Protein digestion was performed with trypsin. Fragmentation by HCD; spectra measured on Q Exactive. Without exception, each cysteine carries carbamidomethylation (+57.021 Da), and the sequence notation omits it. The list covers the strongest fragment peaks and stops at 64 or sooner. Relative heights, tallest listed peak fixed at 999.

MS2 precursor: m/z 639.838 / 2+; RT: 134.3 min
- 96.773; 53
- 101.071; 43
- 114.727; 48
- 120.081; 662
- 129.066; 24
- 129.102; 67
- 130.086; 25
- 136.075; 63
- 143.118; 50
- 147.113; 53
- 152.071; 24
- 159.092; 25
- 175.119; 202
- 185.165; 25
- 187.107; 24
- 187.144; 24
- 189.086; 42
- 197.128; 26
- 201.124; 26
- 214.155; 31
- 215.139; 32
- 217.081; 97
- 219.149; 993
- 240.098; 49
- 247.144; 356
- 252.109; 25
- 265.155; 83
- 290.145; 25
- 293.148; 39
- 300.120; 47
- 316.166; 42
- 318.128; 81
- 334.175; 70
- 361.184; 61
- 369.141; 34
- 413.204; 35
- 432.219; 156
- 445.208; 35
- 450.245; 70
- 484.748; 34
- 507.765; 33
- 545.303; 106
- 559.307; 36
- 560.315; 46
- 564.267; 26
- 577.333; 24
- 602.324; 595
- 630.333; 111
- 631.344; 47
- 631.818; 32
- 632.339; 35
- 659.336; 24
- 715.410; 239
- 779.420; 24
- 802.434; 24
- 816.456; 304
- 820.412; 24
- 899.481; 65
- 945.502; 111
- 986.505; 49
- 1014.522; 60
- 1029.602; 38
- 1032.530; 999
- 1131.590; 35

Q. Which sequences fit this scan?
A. {"FVSETLGLAADR": "99%"}

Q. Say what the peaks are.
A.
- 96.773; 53 [?]
- 101.071; 43 [?]
- 114.727; 48 [?]
- 120.081; 662 [immonium F]
- 129.066; 24 [?]
- 129.102; 67 [?]
- 130.086; 25 [?]
- 136.075; 63 [?]
- 143.118; 50 [?]
- 147.113; 53 [?]
- 152.071; 24 [?]
- 159.092; 25 [?]
- 175.119; 202 [y1]
- 185.165; 25 [?]
- 187.107; 24 [int VS]
- 187.144; 24 [int TL-CO]
- 189.086; 42 [int SE-CO]
- 197.128; 26 [int TL-H2O]
- 201.124; 26 [?]
- 214.155; 31 [?]
- 215.139; 32 [int TL]
- 217.081; 97 [int SE]
- 219.149; 993 [a2]
- 240.098; 49 [?]
- 247.144; 356 [b2]
- 252.109; 25 [?]
- 265.155; 83 [?]
- 290.145; 25 [y2]
- 293.148; 39 [?]
- 300.120; 47 [int SET-H2O]
- 316.166; 42 [b3-H2O]
- 318.128; 81 [int SET]
- 334.175; 70 [b3]
- 361.184; 61 [y3]
- 369.141; 34 [?]
- 413.204; 35 [?]
- 432.219; 156 [y4]
- 445.208; 35 [b4-H2O]
- 450.245; 70 [?]
- 484.748; 34 [?]
- 507.765; 33 [y10-H2O++]
- 545.303; 106 [y5]
- 559.307; 36 [?]
- 560.315; 46 [?]
- 564.267; 26 [b5]
- 577.333; 24 [?]
- 602.324; 595 [y6]
- 630.333; 111 [?]
- 631.344; 47 [?]
- 631.818; 32 [?]
- 632.339; 35 [?]
- 659.336; 24 [b6-H2O]
- 715.410; 239 [y7]
- 779.420; 24 [?]
- 802.434; 24 [?]
- 816.456; 304 [y8]
- 820.412; 24 [?]
- 899.481; 65 [?]
- 945.502; 111 [y9]
- 986.505; 49 [?]
- 1014.522; 60 [y10-H2O]
- 1029.602; 38 [?]
- 1032.530; 999 [y10]
- 1131.590; 35 [y11]

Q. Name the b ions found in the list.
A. b2, b3 and b5.